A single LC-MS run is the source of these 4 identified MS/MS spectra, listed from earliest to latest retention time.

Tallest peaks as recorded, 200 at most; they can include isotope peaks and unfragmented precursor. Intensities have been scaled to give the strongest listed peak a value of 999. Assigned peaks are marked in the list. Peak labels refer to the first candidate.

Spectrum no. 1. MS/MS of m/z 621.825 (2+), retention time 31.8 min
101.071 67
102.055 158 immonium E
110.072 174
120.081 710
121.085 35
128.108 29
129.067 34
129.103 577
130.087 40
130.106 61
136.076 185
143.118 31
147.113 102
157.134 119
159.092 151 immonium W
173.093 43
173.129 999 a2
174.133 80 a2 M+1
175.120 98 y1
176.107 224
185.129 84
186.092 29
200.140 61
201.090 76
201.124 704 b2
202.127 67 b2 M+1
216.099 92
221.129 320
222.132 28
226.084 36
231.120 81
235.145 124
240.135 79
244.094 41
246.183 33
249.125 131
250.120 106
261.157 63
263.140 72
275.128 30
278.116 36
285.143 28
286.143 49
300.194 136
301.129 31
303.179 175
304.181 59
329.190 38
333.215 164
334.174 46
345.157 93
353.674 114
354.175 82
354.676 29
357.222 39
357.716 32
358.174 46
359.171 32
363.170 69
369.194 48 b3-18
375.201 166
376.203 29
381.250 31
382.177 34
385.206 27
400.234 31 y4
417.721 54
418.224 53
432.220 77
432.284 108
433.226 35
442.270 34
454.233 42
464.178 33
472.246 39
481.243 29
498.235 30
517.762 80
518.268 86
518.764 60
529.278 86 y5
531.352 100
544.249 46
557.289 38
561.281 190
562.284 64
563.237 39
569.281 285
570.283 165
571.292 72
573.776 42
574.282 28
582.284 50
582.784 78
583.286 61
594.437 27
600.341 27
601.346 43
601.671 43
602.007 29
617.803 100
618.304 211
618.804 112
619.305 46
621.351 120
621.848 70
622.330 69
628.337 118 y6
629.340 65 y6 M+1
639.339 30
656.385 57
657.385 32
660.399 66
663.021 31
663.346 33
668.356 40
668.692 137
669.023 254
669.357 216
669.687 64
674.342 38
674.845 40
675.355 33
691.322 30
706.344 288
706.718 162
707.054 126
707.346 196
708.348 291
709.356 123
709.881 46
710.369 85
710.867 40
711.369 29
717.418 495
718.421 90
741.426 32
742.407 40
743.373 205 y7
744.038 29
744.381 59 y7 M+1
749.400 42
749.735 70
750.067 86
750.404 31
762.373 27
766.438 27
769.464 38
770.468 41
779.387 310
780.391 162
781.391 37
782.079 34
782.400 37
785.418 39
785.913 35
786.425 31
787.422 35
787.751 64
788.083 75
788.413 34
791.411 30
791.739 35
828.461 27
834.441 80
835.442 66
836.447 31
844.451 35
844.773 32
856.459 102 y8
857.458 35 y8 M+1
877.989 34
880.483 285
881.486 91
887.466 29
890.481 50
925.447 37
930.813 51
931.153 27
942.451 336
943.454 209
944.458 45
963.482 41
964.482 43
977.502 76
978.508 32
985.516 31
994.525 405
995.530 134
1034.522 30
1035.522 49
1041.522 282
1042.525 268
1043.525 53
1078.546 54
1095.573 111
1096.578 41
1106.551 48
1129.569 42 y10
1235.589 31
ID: ISWIDVEAPGR, 0.90; else TVVYAFWNNK with an M+1 precursor, 0.05
PTMs: none
Theoretical neutral mass: 1241.6404 Da
Protein: Chemotaxis protein CheV (cheV-2, Q72EC6)
Neutral mass: 1241.635 Da
Likely interfering peptide: IAKEEGLNEISDRLLAIAEAEKHHEQR [z=5] - b2 185.129, y2 303.179, y3 432.220, b4 442.270, y4 569.281, y5 706.344, y6 834.441, y7 963.482, y8 1034.522

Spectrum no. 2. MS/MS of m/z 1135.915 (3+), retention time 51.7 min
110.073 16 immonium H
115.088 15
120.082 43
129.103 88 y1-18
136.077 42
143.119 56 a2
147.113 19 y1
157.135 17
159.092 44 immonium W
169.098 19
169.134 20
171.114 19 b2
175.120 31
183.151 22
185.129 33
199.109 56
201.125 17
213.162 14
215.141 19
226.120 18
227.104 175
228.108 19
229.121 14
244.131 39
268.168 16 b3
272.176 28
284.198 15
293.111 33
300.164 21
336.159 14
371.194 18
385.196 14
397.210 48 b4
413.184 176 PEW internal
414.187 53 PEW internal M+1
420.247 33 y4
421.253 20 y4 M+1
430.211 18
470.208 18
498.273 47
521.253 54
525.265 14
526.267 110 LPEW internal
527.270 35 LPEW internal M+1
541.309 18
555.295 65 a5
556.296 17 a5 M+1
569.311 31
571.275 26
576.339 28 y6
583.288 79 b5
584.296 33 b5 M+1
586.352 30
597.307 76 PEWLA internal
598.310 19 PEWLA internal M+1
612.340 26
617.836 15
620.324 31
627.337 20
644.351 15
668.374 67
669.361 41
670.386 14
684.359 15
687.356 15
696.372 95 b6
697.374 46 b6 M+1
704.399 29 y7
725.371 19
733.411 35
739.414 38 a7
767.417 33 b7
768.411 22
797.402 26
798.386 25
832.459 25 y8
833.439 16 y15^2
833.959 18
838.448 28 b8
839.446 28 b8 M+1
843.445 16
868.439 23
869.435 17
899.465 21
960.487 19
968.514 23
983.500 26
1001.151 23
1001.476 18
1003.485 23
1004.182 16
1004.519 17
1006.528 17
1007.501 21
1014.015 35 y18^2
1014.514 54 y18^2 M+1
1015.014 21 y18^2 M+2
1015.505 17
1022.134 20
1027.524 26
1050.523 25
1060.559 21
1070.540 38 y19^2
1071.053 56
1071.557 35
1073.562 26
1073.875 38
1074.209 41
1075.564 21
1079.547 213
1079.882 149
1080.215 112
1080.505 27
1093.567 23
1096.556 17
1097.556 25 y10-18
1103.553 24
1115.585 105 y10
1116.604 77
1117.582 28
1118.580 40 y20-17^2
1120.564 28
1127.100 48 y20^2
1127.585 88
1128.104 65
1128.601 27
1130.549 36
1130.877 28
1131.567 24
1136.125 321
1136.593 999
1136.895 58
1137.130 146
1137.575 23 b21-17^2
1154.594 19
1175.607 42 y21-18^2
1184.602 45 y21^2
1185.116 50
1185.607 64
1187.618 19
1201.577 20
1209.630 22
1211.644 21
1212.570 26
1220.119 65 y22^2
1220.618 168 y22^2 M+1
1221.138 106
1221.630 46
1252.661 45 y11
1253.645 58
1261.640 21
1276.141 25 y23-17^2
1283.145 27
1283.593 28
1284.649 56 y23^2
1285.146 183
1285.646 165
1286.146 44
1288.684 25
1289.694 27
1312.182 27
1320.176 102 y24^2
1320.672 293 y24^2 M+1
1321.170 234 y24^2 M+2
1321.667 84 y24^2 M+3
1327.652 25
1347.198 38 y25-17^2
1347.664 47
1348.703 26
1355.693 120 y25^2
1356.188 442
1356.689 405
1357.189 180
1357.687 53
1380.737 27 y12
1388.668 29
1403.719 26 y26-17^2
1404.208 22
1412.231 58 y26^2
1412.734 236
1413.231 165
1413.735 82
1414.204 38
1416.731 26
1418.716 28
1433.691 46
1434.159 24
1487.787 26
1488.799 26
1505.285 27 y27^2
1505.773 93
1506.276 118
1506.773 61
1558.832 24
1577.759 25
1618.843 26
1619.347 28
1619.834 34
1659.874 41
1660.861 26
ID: GLPEWLAAEADLITEMGEVKHPWQQGVTATK, 0.99
PTMs: none
Theoretical neutral mass: 3404.7075 Da
Protein: corrinoid adenosyltransferase (cobO, Q72C81)
Neutral mass: 3404.723 Da

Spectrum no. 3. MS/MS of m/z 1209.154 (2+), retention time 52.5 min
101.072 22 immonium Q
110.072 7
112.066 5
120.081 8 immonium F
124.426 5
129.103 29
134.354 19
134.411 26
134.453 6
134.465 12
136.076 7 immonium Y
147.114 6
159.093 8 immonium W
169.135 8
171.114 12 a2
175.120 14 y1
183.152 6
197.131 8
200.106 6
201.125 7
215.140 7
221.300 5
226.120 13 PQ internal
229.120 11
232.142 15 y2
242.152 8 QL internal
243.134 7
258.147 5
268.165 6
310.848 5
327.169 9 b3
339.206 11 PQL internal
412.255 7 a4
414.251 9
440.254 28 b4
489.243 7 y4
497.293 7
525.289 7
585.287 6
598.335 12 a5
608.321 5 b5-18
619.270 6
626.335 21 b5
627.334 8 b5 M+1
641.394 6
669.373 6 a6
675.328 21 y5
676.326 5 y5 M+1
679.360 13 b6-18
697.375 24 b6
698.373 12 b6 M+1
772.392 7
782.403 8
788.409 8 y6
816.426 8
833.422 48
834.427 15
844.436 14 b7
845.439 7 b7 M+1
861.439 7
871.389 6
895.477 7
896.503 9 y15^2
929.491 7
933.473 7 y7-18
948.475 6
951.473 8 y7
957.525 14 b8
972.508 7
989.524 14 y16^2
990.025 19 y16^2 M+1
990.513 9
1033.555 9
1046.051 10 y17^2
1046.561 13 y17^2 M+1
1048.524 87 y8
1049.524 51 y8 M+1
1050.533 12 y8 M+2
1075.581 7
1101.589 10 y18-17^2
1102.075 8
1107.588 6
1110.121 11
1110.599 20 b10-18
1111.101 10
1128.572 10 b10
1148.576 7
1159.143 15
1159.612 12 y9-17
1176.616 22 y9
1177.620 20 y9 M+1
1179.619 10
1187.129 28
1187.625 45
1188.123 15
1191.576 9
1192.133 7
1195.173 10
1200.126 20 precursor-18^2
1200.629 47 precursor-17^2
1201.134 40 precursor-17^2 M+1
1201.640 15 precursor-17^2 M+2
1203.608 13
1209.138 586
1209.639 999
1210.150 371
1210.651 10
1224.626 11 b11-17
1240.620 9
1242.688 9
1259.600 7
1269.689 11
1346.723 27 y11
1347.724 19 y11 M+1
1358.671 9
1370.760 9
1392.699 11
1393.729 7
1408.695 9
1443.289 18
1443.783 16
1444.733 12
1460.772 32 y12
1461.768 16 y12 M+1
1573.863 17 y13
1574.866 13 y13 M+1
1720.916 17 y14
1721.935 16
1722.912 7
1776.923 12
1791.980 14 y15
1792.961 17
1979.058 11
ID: TPQLWAFLNGLKPYLWQEGR, 0.99
PTMs: none
Theoretical neutral mass: 2416.2692 Da
Protein: Extracellular solute-binding protein, putative (DVU_2779, Q727S6)
Neutral mass: 2416.293 Da

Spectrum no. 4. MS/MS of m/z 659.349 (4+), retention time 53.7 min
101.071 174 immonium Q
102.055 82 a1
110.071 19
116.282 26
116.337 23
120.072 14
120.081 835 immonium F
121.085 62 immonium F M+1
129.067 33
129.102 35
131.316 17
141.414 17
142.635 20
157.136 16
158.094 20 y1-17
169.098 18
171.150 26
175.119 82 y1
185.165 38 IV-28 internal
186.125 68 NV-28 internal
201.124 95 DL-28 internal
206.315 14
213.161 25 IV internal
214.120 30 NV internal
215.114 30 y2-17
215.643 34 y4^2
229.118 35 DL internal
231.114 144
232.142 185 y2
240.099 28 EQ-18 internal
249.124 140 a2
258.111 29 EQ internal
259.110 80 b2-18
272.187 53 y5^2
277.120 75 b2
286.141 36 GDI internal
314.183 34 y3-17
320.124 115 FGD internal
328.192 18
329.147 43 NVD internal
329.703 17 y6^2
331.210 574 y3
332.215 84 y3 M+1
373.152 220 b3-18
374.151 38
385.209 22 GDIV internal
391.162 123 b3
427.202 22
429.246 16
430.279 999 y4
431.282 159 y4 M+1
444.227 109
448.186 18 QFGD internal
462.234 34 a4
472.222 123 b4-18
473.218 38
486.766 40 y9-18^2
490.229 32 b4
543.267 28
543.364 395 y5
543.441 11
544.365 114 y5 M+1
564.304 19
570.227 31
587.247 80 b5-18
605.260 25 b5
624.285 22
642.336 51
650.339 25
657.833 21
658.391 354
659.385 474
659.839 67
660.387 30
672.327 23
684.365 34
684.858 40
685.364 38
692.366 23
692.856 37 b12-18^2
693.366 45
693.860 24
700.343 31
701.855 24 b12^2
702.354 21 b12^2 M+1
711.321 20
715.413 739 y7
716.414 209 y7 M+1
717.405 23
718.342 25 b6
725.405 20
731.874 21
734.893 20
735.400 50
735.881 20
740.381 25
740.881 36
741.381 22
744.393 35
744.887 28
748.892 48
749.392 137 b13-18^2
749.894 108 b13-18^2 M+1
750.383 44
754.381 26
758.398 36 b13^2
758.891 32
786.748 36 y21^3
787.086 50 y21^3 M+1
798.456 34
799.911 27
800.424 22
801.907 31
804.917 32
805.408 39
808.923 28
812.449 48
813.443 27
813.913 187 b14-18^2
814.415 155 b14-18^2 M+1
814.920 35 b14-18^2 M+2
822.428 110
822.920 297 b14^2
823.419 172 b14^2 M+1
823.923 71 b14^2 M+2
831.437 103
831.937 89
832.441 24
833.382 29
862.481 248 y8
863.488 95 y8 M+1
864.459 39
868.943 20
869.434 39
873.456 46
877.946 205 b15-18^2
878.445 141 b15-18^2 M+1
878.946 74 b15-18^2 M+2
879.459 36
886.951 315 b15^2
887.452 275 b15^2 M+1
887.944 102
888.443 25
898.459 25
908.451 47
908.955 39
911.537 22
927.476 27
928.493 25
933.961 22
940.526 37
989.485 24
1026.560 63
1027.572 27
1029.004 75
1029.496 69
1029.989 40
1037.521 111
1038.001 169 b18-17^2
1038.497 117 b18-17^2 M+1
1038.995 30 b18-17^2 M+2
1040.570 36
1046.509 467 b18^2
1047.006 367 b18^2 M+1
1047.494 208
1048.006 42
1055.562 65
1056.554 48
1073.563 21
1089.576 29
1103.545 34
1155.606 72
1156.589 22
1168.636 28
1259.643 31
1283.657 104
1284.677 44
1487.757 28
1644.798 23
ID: EFNVDLDKVRDALEQFGDIVVGR, 0.99
PTMs: none
Theoretical neutral mass: 2633.3449 Da
Protein: NYN domain-containing protein (MMP1050, Q6LYE1)
Neutral mass: 2633.367 Da

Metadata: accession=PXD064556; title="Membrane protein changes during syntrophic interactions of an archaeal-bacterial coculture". Species in the dataset: Nitratidesulfovibrio vulgaris str. Hildenborough and Methanococcus maripaludis S2. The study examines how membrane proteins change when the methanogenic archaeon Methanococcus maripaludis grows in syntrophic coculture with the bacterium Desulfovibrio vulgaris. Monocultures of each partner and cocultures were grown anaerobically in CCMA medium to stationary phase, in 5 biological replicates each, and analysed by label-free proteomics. Stationary-phase cells pelleted, washed, sonicated in Tris; 100 µg protein reduced, alkylated and trypsin-digested by protein aggregation capture; peptides analysed by EASY nanoLC1000 with Orbitrap Exploris 480 MS/MS, label-free. Conditions of this sample: material: whole cells; medium: CCMA medium, anaerobic, 37 °C; time: stationary phase. Digest: trypsin. Peptides were fragmented with HCD and the spectra were recorded on Orbitrap Exploris 480.